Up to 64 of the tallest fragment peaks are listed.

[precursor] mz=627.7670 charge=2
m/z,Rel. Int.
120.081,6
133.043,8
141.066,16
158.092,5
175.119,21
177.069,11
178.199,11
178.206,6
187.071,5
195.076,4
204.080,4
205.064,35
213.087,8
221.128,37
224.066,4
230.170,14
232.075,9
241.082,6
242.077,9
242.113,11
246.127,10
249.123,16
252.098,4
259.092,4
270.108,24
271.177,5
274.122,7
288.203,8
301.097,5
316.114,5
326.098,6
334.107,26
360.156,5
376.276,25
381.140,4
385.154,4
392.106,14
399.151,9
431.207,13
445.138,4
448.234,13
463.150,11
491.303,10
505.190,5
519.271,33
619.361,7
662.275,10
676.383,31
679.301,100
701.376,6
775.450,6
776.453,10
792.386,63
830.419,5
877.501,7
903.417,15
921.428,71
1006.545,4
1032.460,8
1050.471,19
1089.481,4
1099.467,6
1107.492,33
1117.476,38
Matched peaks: 175.119 is y1 +R | 288.203 is y2 +I | 448.234 is y3 +C(cam) | 519.271 is y4 +A | 679.301 is y5 +C(cam) | 792.386 is y6 +I | 921.428 is y7 +E | 1050.471 is y8 +E | 1107.492 is y9 +G | 205.064 is b2 +M(ox)G | 334.107 is b3 +E | 463.150 is b4 +E | 158.092 is y1-NH3 | 271.177 is y2-NH3 | 431.207 is y3-NH3 | 662.275 is y5-NH3 | 903.417 is y7-H2O | 1032.460 is y8-H2O | 1089.481 is y9-H2O | 141.066 is b2-CH4SO | 270.108 is b3-CH4SO | 399.151 is b4-CH4SO | 445.138 is b4-H2O | 177.069 is a2 | 187.071 is internal GE | 204.080 is internal C(cam)A-CO | 232.075 is internal C(cam)A | 241.082 is internal EE-H2O | 246.127 is internal IC(cam)-CO | 259.092 is internal EE | 274.122 is internal IC(cam) | 316.114 is internal GEE | 392.106 is internal C(cam)AC(cam) | 505.190 is internal IC(cam)AC(cam) | 133.043 is imm. C(cam)
Best candidate: M(ox)GEEIC(cam)AC(cam)IR
Assignment confidence: very high
Competing matches: none found
Modified residues: oxidation on M1, carbamidomethylation on C6 and carbamidomethylation on C8; Theoretical neutral mass: 1253.5203 Da; Mass error: -0.7 ppm; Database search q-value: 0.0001; From protein: Medium-chain acyl-CoA ligase ACSF2, mitochondrial (Acsf2, Q8VCW8); Order not fixed by the main ion series: none

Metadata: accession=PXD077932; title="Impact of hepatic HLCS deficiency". The sample was taken from Mus musculus. Conditions of this sample: run type: fraction series; material: liver; genotype: Hlcs floxed; time: 24 h fasted; tmt mix: eGFP-injected control and iCre-injected Hlcs liver knockout; fraction: 10. The proteins were cleaved with trypsin. Note that the data were acquired on Orbitrap Fusion Lumos with HCD fragmentation.